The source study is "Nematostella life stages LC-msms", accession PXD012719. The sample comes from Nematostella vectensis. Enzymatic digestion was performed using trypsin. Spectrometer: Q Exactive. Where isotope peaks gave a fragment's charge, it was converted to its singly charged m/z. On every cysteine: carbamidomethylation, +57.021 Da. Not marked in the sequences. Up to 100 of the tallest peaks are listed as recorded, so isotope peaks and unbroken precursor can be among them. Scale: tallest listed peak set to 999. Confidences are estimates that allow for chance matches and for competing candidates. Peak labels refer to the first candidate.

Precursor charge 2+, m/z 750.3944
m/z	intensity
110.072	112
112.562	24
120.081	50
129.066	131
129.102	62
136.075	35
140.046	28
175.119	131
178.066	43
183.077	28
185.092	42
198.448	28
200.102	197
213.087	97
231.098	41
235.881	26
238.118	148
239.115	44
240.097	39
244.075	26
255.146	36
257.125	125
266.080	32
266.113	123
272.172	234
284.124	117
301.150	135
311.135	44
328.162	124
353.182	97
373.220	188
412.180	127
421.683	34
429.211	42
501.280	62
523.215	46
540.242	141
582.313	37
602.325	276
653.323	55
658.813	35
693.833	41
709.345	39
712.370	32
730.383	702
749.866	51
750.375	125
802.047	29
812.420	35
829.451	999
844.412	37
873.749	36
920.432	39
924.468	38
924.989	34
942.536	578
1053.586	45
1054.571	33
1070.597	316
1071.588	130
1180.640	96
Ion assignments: y(1) 175.12, y(2) 272.17, y(3) 373.22, y(4) 501.28, y(5) 602.33, y(6) 730.38, y(7) 829.45, y(8) 942.54, y(9) 1070.60, b(2) 231.10, y(2)-NH3 255.15, y(6)-H2O 712.37, y(7)-NH3 812.42, y(10)-H2O 1180.64, b(2)-H2O 213.09, b(3)-H2O 284.12, b(4)-H2O 412.18, b(5)-H2O 540.24, b(6)-H2O 653.32, int AQ 200.10, int QQ 257.13, int TAQ 301.15, int AQQ 328.16, int TAQQ 429.21
Candidate sequences:
1. ETAQQIVQTQTPR (prob. 99%)
Error: +0.2 ppm
Intensity explained: 71%
Cleavages seen: 10 of 12
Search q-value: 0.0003